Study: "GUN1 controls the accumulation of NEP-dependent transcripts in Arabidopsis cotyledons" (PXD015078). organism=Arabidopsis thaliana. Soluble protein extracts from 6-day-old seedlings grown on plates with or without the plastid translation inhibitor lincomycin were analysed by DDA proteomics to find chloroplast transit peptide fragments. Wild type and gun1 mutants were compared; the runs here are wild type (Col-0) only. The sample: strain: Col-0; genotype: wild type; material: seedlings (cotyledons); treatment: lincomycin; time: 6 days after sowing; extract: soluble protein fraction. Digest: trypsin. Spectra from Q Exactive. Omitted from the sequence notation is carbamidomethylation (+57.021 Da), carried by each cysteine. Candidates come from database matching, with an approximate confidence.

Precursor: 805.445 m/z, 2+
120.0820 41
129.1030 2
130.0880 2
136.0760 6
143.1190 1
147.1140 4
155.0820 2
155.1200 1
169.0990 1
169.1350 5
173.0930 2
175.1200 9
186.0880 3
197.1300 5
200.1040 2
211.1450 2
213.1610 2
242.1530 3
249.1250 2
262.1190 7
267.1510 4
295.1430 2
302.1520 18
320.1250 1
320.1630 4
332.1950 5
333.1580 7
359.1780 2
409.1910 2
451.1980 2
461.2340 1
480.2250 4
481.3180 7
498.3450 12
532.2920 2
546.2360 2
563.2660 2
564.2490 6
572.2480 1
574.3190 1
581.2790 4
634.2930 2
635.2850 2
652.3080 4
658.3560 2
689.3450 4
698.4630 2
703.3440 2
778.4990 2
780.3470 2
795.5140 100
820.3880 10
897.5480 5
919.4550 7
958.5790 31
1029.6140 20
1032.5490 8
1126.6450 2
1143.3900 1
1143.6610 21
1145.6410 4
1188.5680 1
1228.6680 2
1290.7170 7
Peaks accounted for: 175.1200 is y1 | 498.3450 is y4 | 698.4630 is y6 | 795.5140 is y7 | 958.5790 is y8 | 1029.6140 is y9 | 1143.6610 is y10 | 1290.7170 is y11 | 173.0930 is b2 | 320.1630 is b3 | 581.2790 is b5 | 652.3080 is b6 | 481.3180 is y4-NH3 | 1126.6450 is y10-NH3 | 155.0820 is b2-H2O | 302.1520 is b3-H2O | 563.2660 is b5-H2O | 564.2490 is b5-NH3 | 635.2850 is b6-NH3 | 186.0880 is internal-NA | 211.1450 is internal-LP | 249.1250 is internal-TF | 262.1190 is internal-FN | 333.1580 is internal-FNA | 409.1910 is internal-FFN | 480.2250 is internal-FFNA | 120.0820 is Imm-F | 136.0760 is Imm-Y
Candidates: {"ATFFNAYPSLPLIR": "secure"}
Elemental formula: C78H116N18O19; Backbone bonds with an ion: 9 of 13; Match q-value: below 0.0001; Observed mass: 1608.875 Da; Residues the ladder does not order: A1-T2, S9-L10, P11-I13